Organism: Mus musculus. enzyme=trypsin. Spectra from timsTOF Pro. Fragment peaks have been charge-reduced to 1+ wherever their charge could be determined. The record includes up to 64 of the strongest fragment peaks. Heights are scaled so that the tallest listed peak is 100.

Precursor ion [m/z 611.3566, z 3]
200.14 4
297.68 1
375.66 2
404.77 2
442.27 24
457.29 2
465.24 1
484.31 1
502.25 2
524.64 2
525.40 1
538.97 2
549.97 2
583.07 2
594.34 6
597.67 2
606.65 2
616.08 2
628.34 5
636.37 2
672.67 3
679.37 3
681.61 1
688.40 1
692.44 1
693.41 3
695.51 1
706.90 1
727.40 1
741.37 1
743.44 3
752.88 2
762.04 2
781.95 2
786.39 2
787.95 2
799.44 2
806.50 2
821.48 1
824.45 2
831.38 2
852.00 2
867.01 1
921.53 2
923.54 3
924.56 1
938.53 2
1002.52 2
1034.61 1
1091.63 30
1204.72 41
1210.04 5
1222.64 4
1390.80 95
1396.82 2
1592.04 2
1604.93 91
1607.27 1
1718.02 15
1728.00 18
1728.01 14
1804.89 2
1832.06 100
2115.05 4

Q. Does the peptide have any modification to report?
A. Affirmative: hydroxyisobutyrylation on K3.

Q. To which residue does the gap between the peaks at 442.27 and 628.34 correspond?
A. The gap comes to 186.07. The residue that fits is tryptophan (W), residue mass 186.08.

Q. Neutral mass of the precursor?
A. M = (m/z − 1.00728) × 3 = 1831.048 Da.

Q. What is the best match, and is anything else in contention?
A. NLK(hib)WIGLDLVHGKPR 0.90

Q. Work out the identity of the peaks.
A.
  457.29 y4
  594.34 y5
  297.68 y5^2+
  693.41 y6
  806.50 y7
  921.53 y8
  1034.61 y9
  1091.63 y10
  1204.72 y11
  1390.80 y12
  1604.93 y13
  1718.02 y14
  442.27 b3
  628.34 b4
  688.40 b11^2+
  200.14 a2
  1832.06 precursor

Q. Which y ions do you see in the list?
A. y4, y5, y6, y7, y8, y9, y10, y11, y12, y13 and y14.